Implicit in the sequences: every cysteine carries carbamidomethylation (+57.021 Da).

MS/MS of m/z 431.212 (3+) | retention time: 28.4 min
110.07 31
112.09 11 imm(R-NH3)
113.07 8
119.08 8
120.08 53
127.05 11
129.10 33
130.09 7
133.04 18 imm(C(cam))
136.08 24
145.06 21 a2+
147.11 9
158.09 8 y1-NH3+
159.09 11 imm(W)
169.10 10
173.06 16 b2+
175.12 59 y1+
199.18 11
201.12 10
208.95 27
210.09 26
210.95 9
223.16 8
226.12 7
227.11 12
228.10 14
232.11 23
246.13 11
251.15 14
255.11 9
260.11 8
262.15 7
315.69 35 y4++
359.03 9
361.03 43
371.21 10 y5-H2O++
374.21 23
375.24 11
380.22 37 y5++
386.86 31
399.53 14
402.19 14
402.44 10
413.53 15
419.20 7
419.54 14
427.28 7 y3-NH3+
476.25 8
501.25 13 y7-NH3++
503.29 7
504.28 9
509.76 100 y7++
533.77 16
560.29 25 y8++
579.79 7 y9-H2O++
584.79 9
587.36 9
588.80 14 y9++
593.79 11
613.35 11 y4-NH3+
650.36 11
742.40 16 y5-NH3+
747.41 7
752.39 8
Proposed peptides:
1. DGTCVEWLRR (0.99)
Modifications: only the fixed ones
Cleavages seen: 6 of 9
Measured neutral mass: 1290.614 Da
Order taken from the database: C4-V5, W7-R9

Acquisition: The sample was taken from Homo sapiens. The sample: material: urine; clinical group: healthy; extract: protein fraction (ultrafiltration retentate, digested); fraction: fraction 6; method: LC-MS/MS, Q Exactive. The peptide ions were fragmented by HCD.